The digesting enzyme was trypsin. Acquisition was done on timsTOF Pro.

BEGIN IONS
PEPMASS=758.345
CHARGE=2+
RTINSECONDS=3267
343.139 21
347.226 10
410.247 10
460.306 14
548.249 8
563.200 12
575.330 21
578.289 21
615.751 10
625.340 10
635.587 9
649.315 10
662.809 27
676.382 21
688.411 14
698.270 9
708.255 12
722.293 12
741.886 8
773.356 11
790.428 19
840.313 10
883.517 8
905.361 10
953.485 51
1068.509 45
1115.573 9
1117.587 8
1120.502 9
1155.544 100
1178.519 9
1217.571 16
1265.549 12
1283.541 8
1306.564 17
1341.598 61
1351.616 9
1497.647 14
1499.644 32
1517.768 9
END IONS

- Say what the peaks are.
  y3 at 347.226 | y4 at 460.306 | y5 at 575.330 | y6 at 676.382 | y7 at 790.428 | y8 at 953.485 | y9 at 1068.509 | y10 at 1155.544 | y10(2+) at 578.289 | y11 at 1341.598 | b5 at 563.200 | b7 at 840.313 | y11-NH3(2+) at 662.809 | b3-H2O at 343.139 | b6-H2O at 708.255 | b11-NH3 at 1265.549

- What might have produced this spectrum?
  1) SSWSDYNTDLISK (confidence 0.99)

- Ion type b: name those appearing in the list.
  b5 and b7.

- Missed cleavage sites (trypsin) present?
  No missed cleavages.

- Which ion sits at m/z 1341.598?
  The ion at m/z 1341.598 is y11, corresponding to the last 11 residues (WSDYNTDLISK), charge 1+.